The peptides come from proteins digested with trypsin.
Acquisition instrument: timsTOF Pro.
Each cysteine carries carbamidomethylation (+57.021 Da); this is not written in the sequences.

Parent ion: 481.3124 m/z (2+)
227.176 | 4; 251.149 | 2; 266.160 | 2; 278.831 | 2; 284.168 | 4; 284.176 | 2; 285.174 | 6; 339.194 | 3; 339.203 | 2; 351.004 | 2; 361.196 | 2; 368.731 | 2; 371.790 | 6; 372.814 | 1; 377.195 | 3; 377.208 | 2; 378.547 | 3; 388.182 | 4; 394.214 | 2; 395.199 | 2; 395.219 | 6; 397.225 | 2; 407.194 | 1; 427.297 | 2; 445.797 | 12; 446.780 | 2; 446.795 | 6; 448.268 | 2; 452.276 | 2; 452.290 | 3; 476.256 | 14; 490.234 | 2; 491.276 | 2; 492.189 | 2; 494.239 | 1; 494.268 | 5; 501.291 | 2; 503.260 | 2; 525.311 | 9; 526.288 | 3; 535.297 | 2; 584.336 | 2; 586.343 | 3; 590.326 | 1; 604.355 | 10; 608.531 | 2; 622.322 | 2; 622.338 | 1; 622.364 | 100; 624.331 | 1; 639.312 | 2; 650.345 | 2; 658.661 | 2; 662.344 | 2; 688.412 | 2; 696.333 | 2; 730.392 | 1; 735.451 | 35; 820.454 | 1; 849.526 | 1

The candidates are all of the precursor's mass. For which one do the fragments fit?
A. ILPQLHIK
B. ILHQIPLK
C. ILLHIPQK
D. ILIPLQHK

Final answer: D, ILIPLQHK.

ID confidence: confident
What each peak is:
b2: 227.18
y2-18: 266.16
y2: 284.17
int(PLQ): 339.20
y3-17: 395.20
int(PLQH): 476.26
y4: 525.31
y5: 622.36
y6: 735.45